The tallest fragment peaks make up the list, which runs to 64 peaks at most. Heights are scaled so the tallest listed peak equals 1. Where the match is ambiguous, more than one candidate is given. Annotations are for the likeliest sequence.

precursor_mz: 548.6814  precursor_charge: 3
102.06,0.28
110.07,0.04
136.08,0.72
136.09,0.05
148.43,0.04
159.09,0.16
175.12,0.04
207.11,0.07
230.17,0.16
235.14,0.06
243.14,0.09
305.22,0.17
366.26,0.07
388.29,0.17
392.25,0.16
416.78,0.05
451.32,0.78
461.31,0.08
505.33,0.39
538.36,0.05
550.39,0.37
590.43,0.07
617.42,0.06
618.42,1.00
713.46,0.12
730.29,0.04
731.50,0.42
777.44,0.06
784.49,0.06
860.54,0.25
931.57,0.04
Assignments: 451.32 (y1 +K[+304.2071]); 550.39 (y2 +V); 713.46 (y3 +Y); 784.49 (y4 +A); 392.25 (b1 +[+304.2071]-S); 505.33 (b2 +L); 618.42 (b3 +L); 731.50 (b4 +L); 860.54 (b5 +E); 931.57 (b6 +A); 590.43 (a3); 243.14 (LE internal); 102.06 (Imm-E); 136.08 (Imm-Y); 305.22 (intact tag)
Candidate peptides: {"[+304.2071]-SLLLEAYVK[+304.2071]": "99%"}
Elemental formula: C65[13C]14H132N12[15N]4O20; Calculated monoisotopic mass: 1643.0155 Da; Explained intensity: 81%; Cleavages seen: 8 of 8; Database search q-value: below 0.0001; From protein: CCR4-NOT transcription complex subunit 1 (Cnot1, Q6ZQ08); Position in protein: 1218-1226

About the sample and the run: The sample was obtained from Mus musculus. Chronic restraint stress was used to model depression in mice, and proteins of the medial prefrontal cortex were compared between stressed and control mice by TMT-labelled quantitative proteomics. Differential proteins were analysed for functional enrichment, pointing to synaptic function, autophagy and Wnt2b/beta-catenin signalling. Sample details: material: medial prefrontal cortex. Digestion of the proteins employed trypsin. Instrument | Orbitrap Fusion Lumos.